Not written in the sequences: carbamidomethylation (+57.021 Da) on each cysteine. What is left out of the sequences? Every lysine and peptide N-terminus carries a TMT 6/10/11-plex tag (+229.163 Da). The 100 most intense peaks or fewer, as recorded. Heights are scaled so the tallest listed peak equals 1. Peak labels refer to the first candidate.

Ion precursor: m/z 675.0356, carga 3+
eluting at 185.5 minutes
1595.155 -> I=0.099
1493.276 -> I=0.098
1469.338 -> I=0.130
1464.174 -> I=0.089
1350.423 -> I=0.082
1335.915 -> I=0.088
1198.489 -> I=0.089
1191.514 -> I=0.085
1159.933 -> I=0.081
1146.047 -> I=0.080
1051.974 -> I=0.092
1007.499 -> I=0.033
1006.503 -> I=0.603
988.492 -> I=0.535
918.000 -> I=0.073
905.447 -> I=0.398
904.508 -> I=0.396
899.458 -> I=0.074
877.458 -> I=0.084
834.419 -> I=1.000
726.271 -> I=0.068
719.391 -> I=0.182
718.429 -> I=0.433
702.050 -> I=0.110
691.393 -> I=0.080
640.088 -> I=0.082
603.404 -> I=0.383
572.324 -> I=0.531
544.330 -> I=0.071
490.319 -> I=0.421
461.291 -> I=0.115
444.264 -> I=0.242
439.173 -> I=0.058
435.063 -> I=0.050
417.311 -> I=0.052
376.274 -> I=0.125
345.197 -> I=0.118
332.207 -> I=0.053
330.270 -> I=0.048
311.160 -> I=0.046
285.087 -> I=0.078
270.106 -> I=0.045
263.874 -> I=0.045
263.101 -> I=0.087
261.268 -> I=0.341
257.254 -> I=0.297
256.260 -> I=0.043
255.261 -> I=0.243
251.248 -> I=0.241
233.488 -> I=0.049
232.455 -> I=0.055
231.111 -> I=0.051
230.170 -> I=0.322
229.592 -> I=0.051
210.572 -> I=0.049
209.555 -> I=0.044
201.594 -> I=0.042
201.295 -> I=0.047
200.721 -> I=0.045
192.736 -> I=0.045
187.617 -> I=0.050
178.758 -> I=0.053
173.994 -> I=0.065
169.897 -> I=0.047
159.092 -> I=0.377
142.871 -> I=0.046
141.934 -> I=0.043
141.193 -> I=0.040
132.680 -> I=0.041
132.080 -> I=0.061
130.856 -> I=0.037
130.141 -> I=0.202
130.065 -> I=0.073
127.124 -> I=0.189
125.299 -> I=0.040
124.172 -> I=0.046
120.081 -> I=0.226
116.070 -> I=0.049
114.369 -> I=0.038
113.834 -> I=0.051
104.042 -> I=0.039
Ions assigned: y1+ (376.274); y2+ (490.319); y3+ (603.404); y4+ (718.429); y5+ (904.508); b1+ (345.197); b2+ (444.264); b3+ (572.324); b4+ (719.391); b5+ (834.419); b6+ (905.447); b7+ (1006.503); b7-H2O+ (988.492); a3+ (544.330); a4+ (691.393); a6+ (877.458); internal FD (263.101); F immonium (120.081); W immonium (159.092); intact tag (230.170); reporter ion (127.124); reporter ion (130.141); b7+ 13C (1007.499)
Leading candidate: DVQFDATIWDLNK (confidence 99%)
Modifications: only the fixed ones
Chemical formula: C87[13C]8H145N19[15N]2O27
Calculated monoisotopic mass: 2022.0828 Da
Precursor mass error: +1.1 ppm
Share of listed intensity explained: 61%
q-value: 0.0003
Organism: Mytilus galloprovincialis
Neutral mass: 2022.085 Da

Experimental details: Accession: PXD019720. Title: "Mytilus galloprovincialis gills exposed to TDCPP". Source organism: Mytilus galloprovincialis. The protease used was trypsin. Acquisition was done on LTQ Orbitrap Elite.